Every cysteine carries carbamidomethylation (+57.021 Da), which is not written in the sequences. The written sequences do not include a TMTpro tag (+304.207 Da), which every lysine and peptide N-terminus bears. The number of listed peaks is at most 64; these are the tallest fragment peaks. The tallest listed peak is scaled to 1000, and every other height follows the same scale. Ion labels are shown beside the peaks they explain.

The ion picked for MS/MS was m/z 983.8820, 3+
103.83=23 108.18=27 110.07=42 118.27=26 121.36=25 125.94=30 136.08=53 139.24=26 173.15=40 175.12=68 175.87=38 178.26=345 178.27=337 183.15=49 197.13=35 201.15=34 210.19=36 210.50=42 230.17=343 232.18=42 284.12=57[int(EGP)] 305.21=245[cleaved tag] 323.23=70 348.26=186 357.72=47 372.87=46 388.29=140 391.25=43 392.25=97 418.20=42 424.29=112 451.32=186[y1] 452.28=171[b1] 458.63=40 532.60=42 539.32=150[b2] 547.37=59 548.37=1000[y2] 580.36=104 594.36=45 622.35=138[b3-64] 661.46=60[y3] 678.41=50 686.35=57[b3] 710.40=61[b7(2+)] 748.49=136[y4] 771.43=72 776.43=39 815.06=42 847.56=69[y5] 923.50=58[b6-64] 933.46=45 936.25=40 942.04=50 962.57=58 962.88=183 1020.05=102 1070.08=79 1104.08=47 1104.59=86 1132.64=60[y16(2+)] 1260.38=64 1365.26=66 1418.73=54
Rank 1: FSM[Oxidation]PGFKGEGPEVDVSLPK
Probability correct: 99%
Modified residues: oxidation on M3
Theoretical neutral mass: 2948.6139 Da
Precursor error: +3.5 ppm
Bond coverage: 9 of 18
From protein: AHNAK nucleoprotein (Ahnak, E9Q616)
Protein's organism: Mus musculus
Precursor neutral mass: 2948.624 Da

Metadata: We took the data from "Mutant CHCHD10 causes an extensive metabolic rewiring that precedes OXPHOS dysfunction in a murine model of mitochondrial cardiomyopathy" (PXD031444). The sample was taken from Mus musculus. Sample details: material: heart. The protein sample was treated with trypsin for digestion. Instrument: Orbitrap Fusion Lumos (fragmentation by HCD).